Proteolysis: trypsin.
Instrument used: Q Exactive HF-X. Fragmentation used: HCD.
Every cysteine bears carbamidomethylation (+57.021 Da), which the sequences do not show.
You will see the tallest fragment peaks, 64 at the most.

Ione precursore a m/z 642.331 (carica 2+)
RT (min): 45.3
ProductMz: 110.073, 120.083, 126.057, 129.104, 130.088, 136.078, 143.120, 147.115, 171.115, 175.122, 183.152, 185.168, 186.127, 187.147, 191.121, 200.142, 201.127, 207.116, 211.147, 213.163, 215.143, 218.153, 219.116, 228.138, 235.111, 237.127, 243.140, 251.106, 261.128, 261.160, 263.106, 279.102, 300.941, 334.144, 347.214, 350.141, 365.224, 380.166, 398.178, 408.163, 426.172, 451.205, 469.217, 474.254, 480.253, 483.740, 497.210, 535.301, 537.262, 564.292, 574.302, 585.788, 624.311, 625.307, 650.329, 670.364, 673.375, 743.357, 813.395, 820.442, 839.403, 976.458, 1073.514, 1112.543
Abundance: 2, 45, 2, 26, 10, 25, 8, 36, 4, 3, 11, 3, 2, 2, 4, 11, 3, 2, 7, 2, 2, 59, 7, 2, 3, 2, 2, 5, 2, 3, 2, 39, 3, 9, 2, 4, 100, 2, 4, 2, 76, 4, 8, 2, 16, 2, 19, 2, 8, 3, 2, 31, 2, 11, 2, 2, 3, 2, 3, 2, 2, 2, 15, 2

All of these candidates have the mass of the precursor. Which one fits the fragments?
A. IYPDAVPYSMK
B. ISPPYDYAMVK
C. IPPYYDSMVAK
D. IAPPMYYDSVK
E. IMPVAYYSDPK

IPPYYDSMVAK, option C.

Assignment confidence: almost certain, 99%
Assigned peaks:
218.15,y2
147.12,y1
585.79,y10++
129.10,y1-H2O
136.08,immonium Y
1073.51,y9
200.14,y2-H2O
183.15,a2
130.09,y1-NH3
537.26,y9++
211.15,b2
201.13,y2-NH3
813.40,y7
976.46,y8
535.30,y5
650.33,y6